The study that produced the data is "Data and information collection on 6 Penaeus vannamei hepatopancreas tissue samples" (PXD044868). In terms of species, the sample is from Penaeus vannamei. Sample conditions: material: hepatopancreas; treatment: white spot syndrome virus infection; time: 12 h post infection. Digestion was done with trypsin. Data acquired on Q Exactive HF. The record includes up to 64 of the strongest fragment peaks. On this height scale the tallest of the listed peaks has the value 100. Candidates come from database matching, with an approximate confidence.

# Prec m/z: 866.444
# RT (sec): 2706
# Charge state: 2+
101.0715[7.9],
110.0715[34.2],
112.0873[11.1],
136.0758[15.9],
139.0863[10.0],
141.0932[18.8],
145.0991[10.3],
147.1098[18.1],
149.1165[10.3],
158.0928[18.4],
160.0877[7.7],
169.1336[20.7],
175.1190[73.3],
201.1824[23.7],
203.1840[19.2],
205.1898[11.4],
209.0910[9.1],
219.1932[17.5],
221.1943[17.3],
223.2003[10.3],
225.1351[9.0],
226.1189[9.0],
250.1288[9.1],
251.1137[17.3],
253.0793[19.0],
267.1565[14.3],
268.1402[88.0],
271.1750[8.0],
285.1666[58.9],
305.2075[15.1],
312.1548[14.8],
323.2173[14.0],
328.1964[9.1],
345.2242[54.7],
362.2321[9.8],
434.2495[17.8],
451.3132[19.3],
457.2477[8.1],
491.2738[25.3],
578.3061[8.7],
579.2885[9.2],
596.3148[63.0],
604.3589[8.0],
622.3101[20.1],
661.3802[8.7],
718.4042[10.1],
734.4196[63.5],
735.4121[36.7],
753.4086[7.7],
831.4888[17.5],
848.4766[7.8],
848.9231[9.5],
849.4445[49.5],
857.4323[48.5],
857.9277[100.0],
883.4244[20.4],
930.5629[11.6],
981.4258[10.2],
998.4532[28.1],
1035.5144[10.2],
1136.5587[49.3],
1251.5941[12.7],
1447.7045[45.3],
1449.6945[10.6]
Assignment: QRPVDTADDFIEGLR
Probability: 90%
PTMs: none
Elemental formula: C74H118N22O26
Backbone bonds with an ion: 8 of 14
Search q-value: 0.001
Precursor neutral mass: 1730.873 Da
Residues whose order the peaks leave open: Q1-R2, P3-V4, A7-D8, F10-E12, G13-L14
Annotated peaks:
| m/z | ion |
|---|---|
| 101.0715 | a1 |
| 112.0873 | imm. R-17 |
| 158.0928 | y1-17 |
| 175.1190 | y1 |
| 267.1565 | b2-18 |
| 268.1402 | b2-17 |
| 271.1750 | y2-17 |
| 285.1666 | b2 |
| 312.1548 | internal PVD |
| 328.1964 | y3-17 |
| 345.2242 | y3 |
| 578.3061 | b5-18 |
| 579.2885 | b5-17 |
| 596.3148 | b5 |
| 734.4196 | y6 |
| 849.4445 | y7 |
| 857.4323 | precursor-18(2+) |
| 857.9277 | precursor-17(2+) |
| 883.4244 | b8 |
| 981.4258 | b9-17 |
| 998.4532 | b9 |
| 1035.5144 | y9 |
| 1136.5587 | y10 |
| 1251.5941 | y11 |
| 1447.7045 | y13 |